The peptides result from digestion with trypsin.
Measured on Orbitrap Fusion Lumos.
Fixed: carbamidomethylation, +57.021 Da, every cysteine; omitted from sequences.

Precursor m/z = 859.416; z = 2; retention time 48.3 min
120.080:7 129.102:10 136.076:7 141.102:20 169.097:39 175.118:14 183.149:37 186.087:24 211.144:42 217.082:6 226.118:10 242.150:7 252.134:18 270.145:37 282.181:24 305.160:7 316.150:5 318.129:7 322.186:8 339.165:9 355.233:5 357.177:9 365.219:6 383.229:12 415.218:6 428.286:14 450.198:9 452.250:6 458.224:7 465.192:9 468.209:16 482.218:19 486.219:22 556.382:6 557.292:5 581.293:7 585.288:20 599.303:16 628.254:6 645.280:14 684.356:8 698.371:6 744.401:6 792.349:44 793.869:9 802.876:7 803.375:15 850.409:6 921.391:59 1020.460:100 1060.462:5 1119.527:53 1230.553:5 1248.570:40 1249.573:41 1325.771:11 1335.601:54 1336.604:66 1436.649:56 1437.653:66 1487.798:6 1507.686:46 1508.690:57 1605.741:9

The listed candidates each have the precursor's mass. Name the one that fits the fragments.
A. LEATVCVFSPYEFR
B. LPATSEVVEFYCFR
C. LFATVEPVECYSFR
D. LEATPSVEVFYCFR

Option B: LPATSEVVEFYCFR.

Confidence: 0.99
Fragment ions:
- immonium F, 120.080
- immonium Y, 136.076
- internal PA-CO, 141.102
- internal PA, 169.097
- y1, 175.118
- a2, 183.149
- b2, 211.144
- internal SE, 217.082
- internal PAT-H2O, 252.134
- internal PAT, 270.145
- b3, 282.181
- y2-NH3, 305.160
- internal SEV, 316.150
- internal TSE, 318.129
- y2, 322.186
- a4, 355.233
- internal PATS, 357.177
- b4-H2O, 365.219
- b4, 383.229
- internal SEVV, 415.218
- b5-H2O, 452.250
- y3-NH3, 465.192
- y3, 482.218
- internal PATSE, 486.219
- b6-H2O, 581.293
- internal PATSEV, 585.288
- b6, 599.303
- y4-NH3, 628.254
- y4, 645.280
- b7, 698.371
- y5, 792.349
- y13-H2O^2+, 793.869
- y13^2+, 802.876
- precursor-H2O^2+, 850.409
- y6, 921.391
- y7, 1020.460
- y8, 1119.527
- y9-H2O, 1230.553
- y9, 1248.570
- y9 isotope, 1249.573
- y10, 1335.601
- y10 isotope, 1336.604
- y11, 1436.649
- y11 isotope, 1437.653
- y12, 1507.686
- y12 isotope, 1508.690